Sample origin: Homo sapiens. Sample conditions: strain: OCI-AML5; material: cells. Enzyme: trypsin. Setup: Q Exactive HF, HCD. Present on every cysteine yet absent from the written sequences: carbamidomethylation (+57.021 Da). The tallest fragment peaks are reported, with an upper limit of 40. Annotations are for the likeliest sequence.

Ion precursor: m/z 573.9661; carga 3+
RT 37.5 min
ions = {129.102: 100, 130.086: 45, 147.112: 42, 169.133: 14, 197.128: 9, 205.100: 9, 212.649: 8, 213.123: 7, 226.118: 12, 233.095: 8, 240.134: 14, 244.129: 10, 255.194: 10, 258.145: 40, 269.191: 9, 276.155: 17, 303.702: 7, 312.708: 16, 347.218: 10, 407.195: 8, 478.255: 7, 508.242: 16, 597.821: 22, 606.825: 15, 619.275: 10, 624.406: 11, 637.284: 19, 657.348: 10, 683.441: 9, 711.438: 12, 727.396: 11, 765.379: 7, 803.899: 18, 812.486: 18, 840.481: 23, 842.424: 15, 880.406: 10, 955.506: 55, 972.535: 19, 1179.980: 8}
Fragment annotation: 129.10 (y(1)-H2O); 130.09 (y(1)-NH3); 147.11 (y(1)); 258.15 (y(2)-H2O); 597.82 (b(11)-H2O++); 276.16 (y(2)); 508.24 (y(4)); 606.83 (b(11)++); 657.35 (b(12)++); 407.20 (y(3))
ID: SLMPRTLDGQITMEK - 90%
Modified residues: none
Calculated monoisotopic mass: 1718.8695 Da
Precursor error: +4.0 ppm
Explained intensity: 44%
Bond coverage: 4 of 14
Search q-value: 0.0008
Species: Homo sapiens
Precursor neutral mass: 1718.876 Da
Order not shown by the fragments: S1-I11